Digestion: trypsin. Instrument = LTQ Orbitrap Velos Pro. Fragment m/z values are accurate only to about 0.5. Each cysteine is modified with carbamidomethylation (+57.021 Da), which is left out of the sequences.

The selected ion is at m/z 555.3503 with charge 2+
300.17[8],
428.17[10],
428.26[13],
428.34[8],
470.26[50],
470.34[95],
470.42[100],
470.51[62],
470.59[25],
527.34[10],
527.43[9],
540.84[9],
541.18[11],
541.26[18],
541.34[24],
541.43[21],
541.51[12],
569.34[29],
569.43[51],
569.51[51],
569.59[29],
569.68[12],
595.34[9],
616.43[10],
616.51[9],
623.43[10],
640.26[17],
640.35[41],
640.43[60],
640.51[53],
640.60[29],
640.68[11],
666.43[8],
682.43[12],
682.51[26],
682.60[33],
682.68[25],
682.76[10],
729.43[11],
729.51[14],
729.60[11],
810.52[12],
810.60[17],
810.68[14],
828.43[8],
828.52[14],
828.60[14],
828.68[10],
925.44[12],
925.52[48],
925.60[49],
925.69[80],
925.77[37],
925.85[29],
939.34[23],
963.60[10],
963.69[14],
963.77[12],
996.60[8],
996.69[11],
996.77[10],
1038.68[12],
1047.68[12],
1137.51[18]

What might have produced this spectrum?
IADQLVPLLK
Match probability: 0.99
Could also be: none in contention

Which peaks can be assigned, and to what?
y4+ = 470.42 | y5+ = 569.51 | y6+ = 682.60 | y7+ = 810.60 | y8+ = 925.69 | y9+ = 996.69 | b3+ = 300.17 | b4+ = 428.26 | b5+ = 541.34 | b6+ = 640.43 | b9+ = 963.69 | b6-NH3+ = 623.43

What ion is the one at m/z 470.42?
The peak at m/z 470.42 comes from y4+, that is, the last 4 residues (PLLK), charge 1+.

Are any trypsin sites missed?
None.